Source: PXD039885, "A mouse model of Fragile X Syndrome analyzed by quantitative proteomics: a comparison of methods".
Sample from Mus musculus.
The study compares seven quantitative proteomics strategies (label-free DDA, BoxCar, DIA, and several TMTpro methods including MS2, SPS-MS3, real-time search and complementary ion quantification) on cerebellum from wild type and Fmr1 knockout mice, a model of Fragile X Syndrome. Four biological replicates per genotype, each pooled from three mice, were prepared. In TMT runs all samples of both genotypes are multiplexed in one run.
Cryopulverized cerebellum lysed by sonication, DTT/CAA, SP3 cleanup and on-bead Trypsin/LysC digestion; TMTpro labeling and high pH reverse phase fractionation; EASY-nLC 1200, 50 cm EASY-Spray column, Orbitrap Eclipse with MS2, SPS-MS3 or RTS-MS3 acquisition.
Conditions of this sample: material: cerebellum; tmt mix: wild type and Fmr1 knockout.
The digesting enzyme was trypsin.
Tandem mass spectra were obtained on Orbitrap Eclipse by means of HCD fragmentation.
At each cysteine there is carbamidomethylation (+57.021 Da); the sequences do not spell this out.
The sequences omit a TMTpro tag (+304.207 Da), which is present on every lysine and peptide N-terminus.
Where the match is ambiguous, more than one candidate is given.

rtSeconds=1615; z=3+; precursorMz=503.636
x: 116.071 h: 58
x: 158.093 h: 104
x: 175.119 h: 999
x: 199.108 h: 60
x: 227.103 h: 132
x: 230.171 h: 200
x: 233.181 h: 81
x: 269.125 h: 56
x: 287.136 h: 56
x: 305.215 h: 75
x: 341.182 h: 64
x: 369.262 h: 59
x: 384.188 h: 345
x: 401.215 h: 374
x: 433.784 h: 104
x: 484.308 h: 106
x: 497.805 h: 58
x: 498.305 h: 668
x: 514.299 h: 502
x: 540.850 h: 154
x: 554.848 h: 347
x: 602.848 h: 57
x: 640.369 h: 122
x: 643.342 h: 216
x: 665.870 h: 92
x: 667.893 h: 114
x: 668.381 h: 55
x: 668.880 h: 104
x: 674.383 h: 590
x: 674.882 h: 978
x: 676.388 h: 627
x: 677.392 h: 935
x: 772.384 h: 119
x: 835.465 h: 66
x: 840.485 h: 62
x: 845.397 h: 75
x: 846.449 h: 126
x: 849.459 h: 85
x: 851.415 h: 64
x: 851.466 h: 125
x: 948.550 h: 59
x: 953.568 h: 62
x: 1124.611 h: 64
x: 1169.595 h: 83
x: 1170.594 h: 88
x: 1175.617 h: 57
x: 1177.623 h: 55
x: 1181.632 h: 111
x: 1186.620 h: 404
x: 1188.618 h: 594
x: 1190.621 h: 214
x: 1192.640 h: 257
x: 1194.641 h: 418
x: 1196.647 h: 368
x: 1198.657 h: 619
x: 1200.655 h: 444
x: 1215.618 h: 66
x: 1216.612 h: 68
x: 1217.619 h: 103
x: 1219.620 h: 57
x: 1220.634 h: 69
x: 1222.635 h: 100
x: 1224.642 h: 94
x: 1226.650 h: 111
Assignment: KEEIPER
Probability correct: 99%
Elemental formula: C54[13C]14H115N13[15N]4O20
Share of listed intensity explained: 30%
Bonds covered: 5 of 6
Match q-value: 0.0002
Taxon: Mus musculus
Observed mass: 1507.886 Da
Fragment annotation: 175.119 [y1] | 401.215 [y3] | 514.299 [y4] | 643.342 [y5] | 772.384 [y6] | 369.262 [b1++] | 433.784 [b2++] | 498.305 [b3++] | 554.848 [b4++] | 667.893 [b6++] | 158.093 [y1-NH3] | 287.136 [y2-NH3] | 384.188 [y3-NH3] | 305.215 [whole tag]